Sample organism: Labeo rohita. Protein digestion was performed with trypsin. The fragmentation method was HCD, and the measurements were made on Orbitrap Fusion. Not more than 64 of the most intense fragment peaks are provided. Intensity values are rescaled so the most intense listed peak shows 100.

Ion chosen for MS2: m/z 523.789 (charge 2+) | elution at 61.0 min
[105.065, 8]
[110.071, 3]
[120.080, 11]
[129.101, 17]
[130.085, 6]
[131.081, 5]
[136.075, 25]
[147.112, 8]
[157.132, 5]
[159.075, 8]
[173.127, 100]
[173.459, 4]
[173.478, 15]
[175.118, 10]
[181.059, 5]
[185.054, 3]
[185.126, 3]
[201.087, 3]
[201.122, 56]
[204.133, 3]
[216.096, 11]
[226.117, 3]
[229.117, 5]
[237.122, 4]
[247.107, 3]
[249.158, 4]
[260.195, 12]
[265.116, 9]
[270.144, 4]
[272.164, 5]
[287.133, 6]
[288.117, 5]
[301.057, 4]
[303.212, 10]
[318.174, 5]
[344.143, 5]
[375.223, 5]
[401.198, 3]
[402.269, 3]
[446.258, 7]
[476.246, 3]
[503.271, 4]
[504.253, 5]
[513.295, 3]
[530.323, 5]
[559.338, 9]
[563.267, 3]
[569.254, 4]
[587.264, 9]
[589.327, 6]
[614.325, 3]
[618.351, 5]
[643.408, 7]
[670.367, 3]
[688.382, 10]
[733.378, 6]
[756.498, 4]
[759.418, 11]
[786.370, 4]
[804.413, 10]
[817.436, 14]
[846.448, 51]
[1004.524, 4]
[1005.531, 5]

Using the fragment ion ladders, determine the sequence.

Precursor neutral mass is 1045.563 Da (m/z 523.789, charge state 2+).

With water plus a proton (19.018) as the starting point, the y ladder from the C-terminus reads:
y1 147.112: +128.094 = K
y2 260.195: +113.083 = L/I
y3 375.223: +115.028 = D
y4 446.258: +71.035 = A
y5 559.338: +113.080 = L/I
y6 688.382: +129.044 = E
y7 759.418: +71.036 = A
y8 846.448: +87.030 = S
The whole peptide (MH+) lies 200.12 above the last y ion, matching maybe L/I + S, or T + V; order not shown

Putting the steps together: [200.12 Da]SAELADLK. This is not a full sequence. Read L as L or I.

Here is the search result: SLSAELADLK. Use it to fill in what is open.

200.12 = SL (calculated 200.116)
Total: 1045.566 Da calculated, 1045.563 Da from the precursor.

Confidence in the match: 99%
Annotation: 129.101 (y1-H2O), 130.085 (y1-NH3), 131.081 (int(SA-CO)), 147.112 (y1), 157.132 (int(LA-CO)), 159.075 (int(SA)), 173.127 (a2), 185.126 (int(LA)), 201.087 (int(AE)), 201.122 (b2), 229.117 (int(DL)), 260.195 (y2), 270.144 (b3-H2O), 288.117 (int(SAE)), 375.223 (y3), 401.198 (int(LSAE)), 446.258 (y4), 559.338 (y5), 670.367 (y6-H2O), 688.382 (y6), 759.418 (y7), 846.448 (y8)
Apparently also in the isolation window: SQALYSLADSLDKR/3 at m/z 522.94, with 175.118 (y1), 216.096 (b2), 287.133 (b3), 303.212 (y2), 618.351 (y5), 733.378 (y6), 804.413 (y7), 1004.524 (y9)